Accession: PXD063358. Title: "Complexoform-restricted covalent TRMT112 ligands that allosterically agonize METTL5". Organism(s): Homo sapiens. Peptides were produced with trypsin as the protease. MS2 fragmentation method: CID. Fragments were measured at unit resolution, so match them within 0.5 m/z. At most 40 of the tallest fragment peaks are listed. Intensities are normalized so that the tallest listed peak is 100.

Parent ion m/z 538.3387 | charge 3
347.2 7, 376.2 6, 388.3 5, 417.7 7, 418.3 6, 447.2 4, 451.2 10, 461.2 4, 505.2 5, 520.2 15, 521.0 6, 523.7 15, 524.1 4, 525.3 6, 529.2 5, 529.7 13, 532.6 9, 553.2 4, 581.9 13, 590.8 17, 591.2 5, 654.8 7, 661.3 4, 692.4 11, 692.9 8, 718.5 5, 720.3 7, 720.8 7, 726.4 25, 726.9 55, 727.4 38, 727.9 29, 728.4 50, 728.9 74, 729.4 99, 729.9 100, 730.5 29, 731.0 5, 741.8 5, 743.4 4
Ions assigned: 451.2 -> y1; 376.2 -> b1; 447.2 -> b2; 661.3 -> b4; 581.9 -> b8++; 520.2 -> a3; 532.6 -> p-H2O+++
Sequences that fit:
* (tmtpro)-AATITPFRK(tmtpro) (0.90)
PTMs: a TMTpro tag on the N-terminus and a TMTpro tag on K9
Formula: C62[13C]14H127N15[15N]4O18
Intensity explained: 8%
Bonds covered: 4 of 8
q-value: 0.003
Species: Homo sapiens
Order taken from the database: T3-I4, T5-R8